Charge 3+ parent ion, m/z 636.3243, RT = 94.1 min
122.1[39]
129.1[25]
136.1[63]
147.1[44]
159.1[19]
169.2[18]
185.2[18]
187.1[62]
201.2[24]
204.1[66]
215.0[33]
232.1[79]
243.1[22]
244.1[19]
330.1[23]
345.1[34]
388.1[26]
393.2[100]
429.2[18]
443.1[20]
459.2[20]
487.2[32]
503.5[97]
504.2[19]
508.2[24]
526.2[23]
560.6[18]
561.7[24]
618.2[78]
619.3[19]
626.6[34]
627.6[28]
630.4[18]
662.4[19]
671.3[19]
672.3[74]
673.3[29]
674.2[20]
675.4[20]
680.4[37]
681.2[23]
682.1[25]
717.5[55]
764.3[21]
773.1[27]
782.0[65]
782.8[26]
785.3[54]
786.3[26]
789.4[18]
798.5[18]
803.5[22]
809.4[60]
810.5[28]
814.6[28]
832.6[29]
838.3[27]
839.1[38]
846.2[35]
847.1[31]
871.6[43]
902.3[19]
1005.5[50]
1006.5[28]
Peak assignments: 147.1 y1 +K, 680.4 y5, 809.4 y6 +E, 1005.5 y8 +PV, 503.5 y8++, 682.1 y11++ +ELD, 717.5 y12++ +A, 782.0 y13++ +E, 838.3 y14++ +I, 232.1 b2 +C(cam)A, 345.1 b3 +I, 902.3 b8, 204.1 a2, 630.4 precursor-H2O+++, 136.1 imm(Y), 810.5 y6 13C, 1006.5 y8 13C
Interpretation: C(cam)AIEAELDPVEYTLRK
Chance of being right: 0.99
Alternative assignments: none close
Modified residues: carbamidomethylation on C1 | Monoisotopic mass: 1905.9506 Da | Bonds covered: 8 of 15 | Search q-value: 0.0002 | Protein: Ribonuclease P protein subunit p20 (Pop7, Q9DCH2) | Protein's organism: Mus musculus | Neutral mass: 1905.951 Da | Stretches of unproven order: C1-A2, E6-D8, P9-V10, Y12-R15

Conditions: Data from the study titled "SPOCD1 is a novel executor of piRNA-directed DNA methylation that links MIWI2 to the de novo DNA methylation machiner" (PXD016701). In terms of species, the sample is from Mus musculus. Experimental condition: material: foetal testis; time: embryonic day 16.5; genotype: Spocd1 HA-tagged (Spocd1HA/+); treatment: benzonase; extract: anti-HA immunoprecipitation. The proteins were cleaved with trypsin. These are HCD spectra acquired on Orbitrap Fusion Lumos. MS2 resolution: low (0.5 m/z tolerance).